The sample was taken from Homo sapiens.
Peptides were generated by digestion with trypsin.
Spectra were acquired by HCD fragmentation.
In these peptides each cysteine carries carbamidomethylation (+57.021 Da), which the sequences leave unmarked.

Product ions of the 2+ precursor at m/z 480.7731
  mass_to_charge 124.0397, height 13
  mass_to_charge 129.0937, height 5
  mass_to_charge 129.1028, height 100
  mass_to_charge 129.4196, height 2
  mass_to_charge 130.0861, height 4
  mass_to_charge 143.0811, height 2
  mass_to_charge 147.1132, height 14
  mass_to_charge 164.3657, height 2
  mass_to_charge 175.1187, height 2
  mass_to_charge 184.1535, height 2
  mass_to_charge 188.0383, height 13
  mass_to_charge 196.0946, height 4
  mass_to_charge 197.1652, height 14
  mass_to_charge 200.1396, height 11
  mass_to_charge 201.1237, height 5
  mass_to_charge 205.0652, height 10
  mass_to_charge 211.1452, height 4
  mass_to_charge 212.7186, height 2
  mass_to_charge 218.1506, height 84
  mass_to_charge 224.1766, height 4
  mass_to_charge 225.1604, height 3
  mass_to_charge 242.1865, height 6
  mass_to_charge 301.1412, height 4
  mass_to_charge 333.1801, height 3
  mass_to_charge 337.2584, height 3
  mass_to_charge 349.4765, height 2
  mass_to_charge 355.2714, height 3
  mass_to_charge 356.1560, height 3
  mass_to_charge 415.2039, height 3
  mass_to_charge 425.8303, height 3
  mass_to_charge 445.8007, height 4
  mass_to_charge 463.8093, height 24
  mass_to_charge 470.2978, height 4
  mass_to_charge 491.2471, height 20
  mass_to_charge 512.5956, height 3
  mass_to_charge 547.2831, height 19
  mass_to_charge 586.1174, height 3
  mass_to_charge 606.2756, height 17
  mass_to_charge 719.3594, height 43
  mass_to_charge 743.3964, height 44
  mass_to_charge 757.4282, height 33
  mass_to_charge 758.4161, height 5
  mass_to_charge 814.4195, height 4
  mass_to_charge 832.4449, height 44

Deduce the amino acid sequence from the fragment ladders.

Charge 2+ and m/z 480.7731 put the neutral mass of the precursor at 959.532 Da.

The y ladder begins at 19.018 (water plus a proton) and is read from the C-terminus:
y1 147.1132: +128.0954 = K
y2 218.1506: +71.0374 = A
y3 333.1801: +115.0295 = D
y5 491.2471: +158.0670 = a gap consistent with A + S, or G + T
y6 606.2756: +115.0285 = D
y7 719.3594: +113.0838 = L/I
y8 832.4449: +113.0855 = L/I
Between the last y ion and the whole peptide (MH+): 128.09 = K

The b ladder begins at 1.007 (a proton) and is read from the N-terminus:
b2 242.1865: +241.1792 = a gap consistent with K + L/I
b3 355.2714: +113.0849 = L/I
b4 470.2978: +115.0264 = D
b? 743.3964: +273.0986 = a gap consistent with C(+57.02) + L/I, or S + W
Mass difference, last b ion to MH+ minus H2O: 199.13 = a gap consistent with A + K

What the steps support is KLLD[158.0670 Da]DAK; they leave the rest open. Leu and Ile weigh the same, so both are written L.

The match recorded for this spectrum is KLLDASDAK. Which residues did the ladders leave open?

Gap 158.0670 -> AS (158.069)
Its calculated mass is 959.529 Da, and the precursor gives 959.532.

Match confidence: 99%
Peak labels:
- 129.1028: y1-H2O
- 130.0861: y1-NH3
- 147.1132: y1
- 200.1396: y2-H2O
- 201.1237: y2-NH3
- 218.1506: y2
- 224.1766: b2-H2O
- 225.1604: b2-NH3
- 242.1865: b2
- 333.1801: y3
- 337.2584: b3-H2O
- 355.2714: b3
- 470.2978: b4
- 491.2471: y5
- 606.2756: y6
- 719.3594: y7
- 743.3964: b7
- 832.4449: y8